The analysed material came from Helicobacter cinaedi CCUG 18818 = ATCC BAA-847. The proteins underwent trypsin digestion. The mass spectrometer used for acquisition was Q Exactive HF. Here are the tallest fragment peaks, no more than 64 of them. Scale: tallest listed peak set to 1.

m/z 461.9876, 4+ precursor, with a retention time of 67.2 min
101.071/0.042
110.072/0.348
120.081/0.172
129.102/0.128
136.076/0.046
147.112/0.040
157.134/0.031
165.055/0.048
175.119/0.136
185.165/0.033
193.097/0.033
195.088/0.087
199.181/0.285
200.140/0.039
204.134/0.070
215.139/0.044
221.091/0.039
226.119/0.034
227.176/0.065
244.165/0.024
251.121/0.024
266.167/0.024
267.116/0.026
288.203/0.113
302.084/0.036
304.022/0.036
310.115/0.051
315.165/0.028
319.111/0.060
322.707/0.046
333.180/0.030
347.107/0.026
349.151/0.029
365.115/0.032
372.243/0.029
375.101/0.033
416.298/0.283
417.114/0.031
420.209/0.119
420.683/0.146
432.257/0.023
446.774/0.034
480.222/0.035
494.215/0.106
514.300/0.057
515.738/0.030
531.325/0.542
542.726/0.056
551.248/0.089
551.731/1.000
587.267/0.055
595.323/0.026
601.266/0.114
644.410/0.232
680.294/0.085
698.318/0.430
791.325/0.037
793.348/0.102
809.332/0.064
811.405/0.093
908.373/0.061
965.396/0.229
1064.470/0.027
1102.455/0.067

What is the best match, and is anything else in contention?
* HGDTGRSEFDVLDKIR 99%

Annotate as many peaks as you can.
b(10)++ 551.731; y(4)+ 531.325; imm(H) 110.072; y(3)+ 416.298; y(5)+ 644.410; imm(F) 120.081; b(8)++ 420.683; y(1)+ 175.119; b(11)++ 601.266; y(2)+ 288.203; b(9)++ 494.215; b(2)+ 195.088; b(10)+ 1102.455; y(4)-NH3+ 514.300; b(10)-H2O++ 542.726; b(3)+ 310.115; y(5)++ 322.707; y(3)-NH3++ 200.140; y(6)++ 372.243; y(4)++ 266.167

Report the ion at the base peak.
Assignment for m/z 551.731: b(10)++, i.e. the first 10 residues (HGDTGRSEFD), charge 2+.

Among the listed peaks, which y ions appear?
y1, y2, y3, y4, y5 and y6.